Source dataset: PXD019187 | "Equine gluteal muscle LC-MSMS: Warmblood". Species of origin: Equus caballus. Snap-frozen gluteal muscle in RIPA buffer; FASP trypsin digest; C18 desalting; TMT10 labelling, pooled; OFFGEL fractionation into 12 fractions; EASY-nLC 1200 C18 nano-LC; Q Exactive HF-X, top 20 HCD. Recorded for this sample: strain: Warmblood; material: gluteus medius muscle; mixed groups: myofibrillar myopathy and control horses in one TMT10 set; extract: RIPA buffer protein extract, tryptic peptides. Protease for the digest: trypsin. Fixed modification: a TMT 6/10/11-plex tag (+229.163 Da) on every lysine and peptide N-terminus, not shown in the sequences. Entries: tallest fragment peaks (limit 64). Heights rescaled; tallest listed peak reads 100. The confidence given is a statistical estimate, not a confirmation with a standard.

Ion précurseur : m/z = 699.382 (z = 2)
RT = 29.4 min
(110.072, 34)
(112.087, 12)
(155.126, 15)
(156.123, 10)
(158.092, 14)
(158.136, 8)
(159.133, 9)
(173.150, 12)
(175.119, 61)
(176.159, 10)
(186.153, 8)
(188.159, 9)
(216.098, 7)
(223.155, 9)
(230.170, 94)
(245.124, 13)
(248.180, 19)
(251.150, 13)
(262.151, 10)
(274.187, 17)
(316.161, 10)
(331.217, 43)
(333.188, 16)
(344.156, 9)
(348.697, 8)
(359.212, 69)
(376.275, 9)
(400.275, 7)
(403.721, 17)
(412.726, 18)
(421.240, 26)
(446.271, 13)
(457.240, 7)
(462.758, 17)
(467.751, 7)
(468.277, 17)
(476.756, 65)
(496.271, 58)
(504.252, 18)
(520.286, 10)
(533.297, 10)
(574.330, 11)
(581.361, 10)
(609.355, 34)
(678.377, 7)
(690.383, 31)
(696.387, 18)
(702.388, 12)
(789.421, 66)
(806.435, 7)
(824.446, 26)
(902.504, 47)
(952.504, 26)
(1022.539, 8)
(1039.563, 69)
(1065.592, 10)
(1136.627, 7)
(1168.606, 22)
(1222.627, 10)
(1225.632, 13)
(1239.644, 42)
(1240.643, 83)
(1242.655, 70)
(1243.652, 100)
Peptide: EHLSQQIASR - confident
Formula: C56[13C]4H101N18[15N]O19
Bond coverage: 9 of 9
From protein: Reticulon (RTN2, F6UMT3)
Identified fragments:
(110.072, 34) (Imm-H)
(112.087, 12) (Imm-R-NH3)
(155.126, 15) (?)
(156.123, 10) (?)
(158.092, 14) (y1-NH3+)
(158.136, 8) (?)
(159.133, 9) (?)
(173.150, 12) (?)
(175.119, 61) (y1+)
(176.159, 10) (?)
(186.153, 8) (?)
(188.159, 9) (?)
(216.098, 7) (int. SQ)
(223.155, 9) (int. HL-CO)
(230.170, 94) (intact tag)
(245.124, 13) (y2-NH3+)
(248.180, 19) (?)
(251.150, 13) (int. HL)
(262.151, 10) (y2+)
(274.187, 17) (?)
(316.161, 10) (y3-NH3+)
(331.217, 43) (a1+)
(333.188, 16) (y3+)
(344.156, 9) (int. SQQ)
(348.697, 8) (?)
(359.212, 69) (b1+)
(376.275, 9) (?)
(400.275, 7) (?)
(403.721, 17) (b5-H2O++)
(412.726, 18) (b5++)
(421.240, 26) (?)
(446.271, 13) (y4+)
(457.240, 7) (int. LSQQ)
(462.758, 17) (?)
(467.751, 7) (b6-H2O++)
(468.277, 17) (a2+)
(476.756, 65) (b6++)
(496.271, 58) (b2+)
(504.252, 18) (?)
(520.286, 10) (y9++)
(533.297, 10) (b7++)
(574.330, 11) (y5+)
(581.361, 10) (a3+)
(609.355, 34) (b3+)
(678.377, 7) (b4-H2O+)
(690.383, 31) (parent-H2O++)
(696.387, 18) (b4+)
(702.388, 12) (y6+)
(789.421, 66) (y7+)
(806.435, 7) (b5-H2O+)
(824.446, 26) (b5+)
(902.504, 47) (y8+)
(952.504, 26) (b6+)
(1022.539, 8) (y9-NH3+)
(1039.563, 69) (y9+)
(1065.592, 10) (b7+)
(1136.627, 7) (b8+)
(1168.606, 22) (?)
(1222.627, 10) (?)
(1225.632, 13) (?)
(1239.644, 42) (?)
(1240.643, 83) (?)
(1242.655, 70) (?)
(1243.652, 100) (?)